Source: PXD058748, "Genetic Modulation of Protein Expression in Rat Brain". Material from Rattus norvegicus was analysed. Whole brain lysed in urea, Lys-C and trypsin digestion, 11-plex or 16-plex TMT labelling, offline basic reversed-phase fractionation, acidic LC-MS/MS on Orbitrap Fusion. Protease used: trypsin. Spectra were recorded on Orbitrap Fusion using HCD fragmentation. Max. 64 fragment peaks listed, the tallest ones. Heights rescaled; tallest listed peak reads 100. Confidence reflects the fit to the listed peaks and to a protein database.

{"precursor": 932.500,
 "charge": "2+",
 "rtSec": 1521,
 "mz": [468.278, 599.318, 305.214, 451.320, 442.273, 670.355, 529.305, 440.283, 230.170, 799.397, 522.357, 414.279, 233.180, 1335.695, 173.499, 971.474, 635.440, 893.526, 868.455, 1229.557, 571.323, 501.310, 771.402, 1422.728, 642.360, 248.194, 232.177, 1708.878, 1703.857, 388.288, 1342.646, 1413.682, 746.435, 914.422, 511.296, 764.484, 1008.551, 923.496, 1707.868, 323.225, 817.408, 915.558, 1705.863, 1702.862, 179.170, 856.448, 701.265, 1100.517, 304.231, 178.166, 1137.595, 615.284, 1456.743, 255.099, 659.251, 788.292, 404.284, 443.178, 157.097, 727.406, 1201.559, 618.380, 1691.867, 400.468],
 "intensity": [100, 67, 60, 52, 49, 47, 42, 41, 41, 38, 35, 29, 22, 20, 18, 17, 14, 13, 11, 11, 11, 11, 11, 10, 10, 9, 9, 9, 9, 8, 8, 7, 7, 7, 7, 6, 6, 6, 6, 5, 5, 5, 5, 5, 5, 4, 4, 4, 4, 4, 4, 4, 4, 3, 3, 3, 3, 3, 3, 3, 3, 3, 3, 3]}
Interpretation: (tmtpro)-HSPTEDEEIAK(tmtpro) (confidence 0.99)
Elemental formula: C68[13C]14H132N16[15N]4O28; Calculated monoisotopic mass: 1862.9871 Da; Intensity explained: 44%; Bond coverage: 9 of 10; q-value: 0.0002; Neutral mass: 1862.985 Da
Fragment matches:
  305.214 whole tag
  451.320 y1
  442.273 b1
  529.305 b2
  522.357 y2
  414.279 a1
  1335.695 y9
  971.474 b6
  635.440 y3
  893.526 y5
  1229.557 b8
  501.310 a2
  1422.728 y10
  1342.646 b9
  1413.682 b10
  511.296 b2-H2O
  764.484 y4
  1008.551 y6
  923.496 parent-H2O²⁺
  856.448 b5
  701.265 int(PTEDEE)
  1100.517 b7
  1137.595 y7
  615.284 b8²⁺
  443.178 int(PTED)
  727.406 b4
  1201.559 a8